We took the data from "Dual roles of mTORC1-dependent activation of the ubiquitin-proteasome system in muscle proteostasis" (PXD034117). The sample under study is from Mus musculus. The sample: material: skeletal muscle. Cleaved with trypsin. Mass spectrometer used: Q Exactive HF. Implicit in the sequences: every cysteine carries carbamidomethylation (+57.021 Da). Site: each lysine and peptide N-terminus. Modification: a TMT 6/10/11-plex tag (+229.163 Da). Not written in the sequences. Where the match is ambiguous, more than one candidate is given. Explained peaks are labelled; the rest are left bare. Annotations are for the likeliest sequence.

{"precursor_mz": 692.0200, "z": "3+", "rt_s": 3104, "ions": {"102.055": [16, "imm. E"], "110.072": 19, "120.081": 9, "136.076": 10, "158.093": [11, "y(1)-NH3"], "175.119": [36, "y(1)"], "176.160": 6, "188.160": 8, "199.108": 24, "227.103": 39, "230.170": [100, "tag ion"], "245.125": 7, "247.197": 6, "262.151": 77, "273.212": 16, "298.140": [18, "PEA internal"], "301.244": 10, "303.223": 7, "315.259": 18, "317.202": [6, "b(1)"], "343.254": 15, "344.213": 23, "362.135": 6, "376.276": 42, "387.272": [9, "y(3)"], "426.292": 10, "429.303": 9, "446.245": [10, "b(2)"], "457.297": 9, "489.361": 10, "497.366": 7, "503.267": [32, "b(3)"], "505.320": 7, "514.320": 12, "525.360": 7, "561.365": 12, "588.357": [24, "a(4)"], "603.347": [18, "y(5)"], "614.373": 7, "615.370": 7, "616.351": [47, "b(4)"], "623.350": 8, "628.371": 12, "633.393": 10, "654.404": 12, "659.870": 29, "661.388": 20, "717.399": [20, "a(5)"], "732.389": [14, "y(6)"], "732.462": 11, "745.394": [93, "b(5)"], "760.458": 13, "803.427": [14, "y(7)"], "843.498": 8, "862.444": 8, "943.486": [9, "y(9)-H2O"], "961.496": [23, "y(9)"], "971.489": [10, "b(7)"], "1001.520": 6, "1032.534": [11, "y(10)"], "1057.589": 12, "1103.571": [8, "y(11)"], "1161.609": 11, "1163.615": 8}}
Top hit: SEGLEPEAAGTAESEVLR, fairly high
Molecular formula: C84[13C]4H145N22[15N]O34 | Explained intensity: 47% | Bonds covered: 13 of 17 | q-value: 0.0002 | Neutral mass: 2073.038 Da | Order taken from the database: P6-E7, G10-T11, S14-E15, V16-L17